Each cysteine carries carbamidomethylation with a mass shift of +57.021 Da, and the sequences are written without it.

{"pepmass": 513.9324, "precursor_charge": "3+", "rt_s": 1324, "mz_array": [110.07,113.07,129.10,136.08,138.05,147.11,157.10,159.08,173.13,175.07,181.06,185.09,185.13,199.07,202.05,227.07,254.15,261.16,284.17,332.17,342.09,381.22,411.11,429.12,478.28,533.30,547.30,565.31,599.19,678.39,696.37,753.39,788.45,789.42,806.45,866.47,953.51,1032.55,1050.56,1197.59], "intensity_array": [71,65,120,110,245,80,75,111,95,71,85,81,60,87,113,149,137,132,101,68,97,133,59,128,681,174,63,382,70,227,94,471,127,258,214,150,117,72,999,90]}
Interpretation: GTLAM(ox)PSIGYGSNKK
Match confidence: 0.99
Mods: oxidation on M5; Chemical formula: C66H110N18O22S; Cleavages seen: 9 of 14; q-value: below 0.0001; Organism: Sordaria macrospora
Fragment ions:
- 129.10: y1-H2O
- 136.08: imm. Y
- 147.11: y1
- 159.08: b2
- 254.15: b3-H2O
- 332.17: int LAM(ox)
- 533.30: y5
- 696.37: y6
- 753.39: y7
- 866.47: y8
- 953.51: y9
- 1032.55: y10-H2O
- 1050.56: y10
- 1197.59: y11
Likely interfering peptide: EDDSSTVQLSPPHK (3+), giving y2 284.17, y3 381.22, y4 478.28, y5 565.31, y6 678.39, y7 806.45

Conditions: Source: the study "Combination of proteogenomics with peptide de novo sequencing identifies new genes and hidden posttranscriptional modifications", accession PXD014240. The sample material stems from Sordaria macrospora. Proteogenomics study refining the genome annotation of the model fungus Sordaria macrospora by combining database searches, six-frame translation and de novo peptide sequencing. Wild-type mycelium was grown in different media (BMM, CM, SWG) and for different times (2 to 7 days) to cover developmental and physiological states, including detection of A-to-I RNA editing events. Sample conditions: strain: R19027 (wild type); genotype: wild type; genome: PRJNA391581; material: mycelium; time: 7 days; medium: BMM liquid medium; method: trypsin digestion, pH 8. Digestion of the proteins employed trypsin.